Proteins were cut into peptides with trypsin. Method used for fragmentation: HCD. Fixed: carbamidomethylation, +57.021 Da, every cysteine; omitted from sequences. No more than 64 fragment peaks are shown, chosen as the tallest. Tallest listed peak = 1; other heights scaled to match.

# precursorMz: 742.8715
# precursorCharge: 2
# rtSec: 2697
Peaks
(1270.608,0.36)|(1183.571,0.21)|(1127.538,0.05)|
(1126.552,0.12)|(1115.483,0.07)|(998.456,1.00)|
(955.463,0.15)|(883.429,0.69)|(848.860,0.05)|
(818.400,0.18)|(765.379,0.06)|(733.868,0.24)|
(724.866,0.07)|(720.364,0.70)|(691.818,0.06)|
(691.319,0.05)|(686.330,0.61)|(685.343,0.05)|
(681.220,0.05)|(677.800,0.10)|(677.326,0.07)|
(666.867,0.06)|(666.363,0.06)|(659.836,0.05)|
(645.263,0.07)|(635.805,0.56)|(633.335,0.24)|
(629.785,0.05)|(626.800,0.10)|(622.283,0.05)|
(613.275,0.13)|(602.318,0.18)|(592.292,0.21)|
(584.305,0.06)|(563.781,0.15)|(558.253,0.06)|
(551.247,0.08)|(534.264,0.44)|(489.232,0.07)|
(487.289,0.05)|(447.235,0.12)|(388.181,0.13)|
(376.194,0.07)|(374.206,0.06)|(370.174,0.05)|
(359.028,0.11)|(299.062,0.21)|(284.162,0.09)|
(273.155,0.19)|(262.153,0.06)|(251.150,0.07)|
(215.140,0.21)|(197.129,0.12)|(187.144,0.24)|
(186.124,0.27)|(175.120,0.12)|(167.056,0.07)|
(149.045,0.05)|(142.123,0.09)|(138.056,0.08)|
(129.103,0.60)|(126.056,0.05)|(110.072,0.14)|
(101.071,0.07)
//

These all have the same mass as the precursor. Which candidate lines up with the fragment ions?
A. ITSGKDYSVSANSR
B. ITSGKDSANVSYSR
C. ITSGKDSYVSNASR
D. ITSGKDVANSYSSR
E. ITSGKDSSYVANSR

The peptide is ITSGKDYSVSANSR (A). b and y ions matched to peaks: 20 for A, 14 for B, 17 for C, 14 for D and 16 for E.

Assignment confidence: 0.99
Annotation: 175.120 -> y1, 262.153 -> y2, 376.194 -> y3, 447.235 -> y4, 534.264 -> y5, 633.335 -> y6, 720.364 -> y7, 883.429 -> y8, 998.456 -> y9, 1126.552 -> y10, 563.781 -> y10++, 1183.571 -> y11, 592.292 -> y11++, 1270.608 -> y12, 635.805 -> y12++, 686.330 -> y13++, 215.140 -> b2, 487.289 -> b5, 602.318 -> b6, 765.379 -> b7, 626.800 -> y12-H2O++, 677.326 -> y13-H2O++, 197.129 -> b2-H2O, 284.162 -> b3-H2O, 584.305 -> b6-H2O, 187.144 -> a2, 733.868 -> parent-H2O++, 186.124 -> internal-GK, 273.155 -> internal-SGK, 374.206 -> internal-TSGK, 388.181 -> internal-SGKD